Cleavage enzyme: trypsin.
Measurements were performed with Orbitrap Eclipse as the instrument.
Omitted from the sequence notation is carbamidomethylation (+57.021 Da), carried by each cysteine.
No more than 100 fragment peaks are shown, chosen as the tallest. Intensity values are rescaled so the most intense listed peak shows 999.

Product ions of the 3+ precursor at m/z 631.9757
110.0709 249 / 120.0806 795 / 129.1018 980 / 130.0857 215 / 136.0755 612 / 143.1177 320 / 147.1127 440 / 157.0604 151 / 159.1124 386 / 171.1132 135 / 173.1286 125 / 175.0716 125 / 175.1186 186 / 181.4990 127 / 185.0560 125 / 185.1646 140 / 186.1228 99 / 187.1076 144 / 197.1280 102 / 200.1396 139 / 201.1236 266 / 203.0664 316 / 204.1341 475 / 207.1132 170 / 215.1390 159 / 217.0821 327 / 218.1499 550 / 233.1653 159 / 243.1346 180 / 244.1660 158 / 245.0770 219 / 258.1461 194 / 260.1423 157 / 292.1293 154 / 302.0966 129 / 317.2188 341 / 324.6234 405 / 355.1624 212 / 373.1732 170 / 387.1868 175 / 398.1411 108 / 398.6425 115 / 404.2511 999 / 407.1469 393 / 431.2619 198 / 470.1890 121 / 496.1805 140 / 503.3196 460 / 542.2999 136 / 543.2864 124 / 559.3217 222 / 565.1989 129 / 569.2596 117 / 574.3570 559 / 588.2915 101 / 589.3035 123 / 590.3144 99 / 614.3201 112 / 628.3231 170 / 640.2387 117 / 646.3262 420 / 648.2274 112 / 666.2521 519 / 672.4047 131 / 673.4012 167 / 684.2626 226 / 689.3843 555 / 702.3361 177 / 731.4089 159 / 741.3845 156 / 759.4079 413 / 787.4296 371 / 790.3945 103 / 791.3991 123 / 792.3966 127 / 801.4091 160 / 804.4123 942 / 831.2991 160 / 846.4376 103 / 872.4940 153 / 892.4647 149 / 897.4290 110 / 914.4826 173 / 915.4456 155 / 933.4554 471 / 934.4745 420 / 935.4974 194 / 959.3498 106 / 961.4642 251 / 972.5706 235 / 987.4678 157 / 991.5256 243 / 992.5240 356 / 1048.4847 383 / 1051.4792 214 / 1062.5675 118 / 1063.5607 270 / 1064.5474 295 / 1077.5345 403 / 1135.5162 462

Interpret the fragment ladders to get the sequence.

Neutral precursor mass: 1892.905 Da, from m/z 631.9757 at charge 3+.

y ladder (C-terminus first), start = water + proton (19.018):
y1 147.1127: +128.0949 = K
y2 218.1499: +71.0372 = A
y3 317.2188: +99.0689 = V
y4 404.2511: +87.0323 = S
y5 503.3196: +99.0685 = V
y6 574.3570: +71.0374 = A
y7 689.3843: +115.0273 = D
y8 804.4123: +115.0280 = D
y9 933.4554: +129.0431 = E
y10 1048.4847: +115.0293 = D
y11 1135.5162: +87.0315 = S
Taking the last y ion from MH+ leaves 758.40 = a stretch of undetermined residues

With a proton (1.007) as the starting point, the b ladder from the N-terminus reads:
b2 260.1423: +259.1350 = a gap that may be K + M (this step gives no order)
b? 589.3035: +329.1612 = a stretch of undetermined residues
b? 646.3262: +57.0227 = G
b? 759.4079: +113.0817 = L/I
b? 846.4376: +87.0297 = S
b? 961.4642: +115.0266 = D

From these steps alone: [259.1350 Da][329.1612 Da]GLSDEDDAVSVAK. Read L as L or I.

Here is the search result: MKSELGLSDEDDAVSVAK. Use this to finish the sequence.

MK accounts for the 259.1350 gap (calc. 259.135).
SEL accounts for the 329.1612 gap (calc. 329.159).
Whole peptide: calculated 1892.904 Da, measured 1892.905.

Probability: 99%
Peak annotations: 129.1018 -> y1-18; 130.0857 -> y1-17; 147.1127 -> y1; 159.1124 -> y3(2+); 200.1396 -> y2-18; 201.1236 -> y2-17; 218.1499 -> y2; 258.1461 -> internal-GLS; 260.1423 -> b2; 302.0966 -> internal-DDA; 317.2188 -> y3; 373.1732 -> internal-GLSD; 387.1868 -> internal-SELG; 404.2511 -> y4; 503.3196 -> y5; 574.3570 -> y6; 588.2915 -> y17(3+); 589.3035 -> b5; 646.3262 -> b6; 689.3843 -> y7; 731.4089 -> a7; 759.4079 -> b7; 804.4123 -> y8; 846.4376 -> b8; 915.4456 -> y9-18; 933.4554 -> y9; 961.4642 -> b9; 1048.4847 -> y10; 1135.5162 -> y11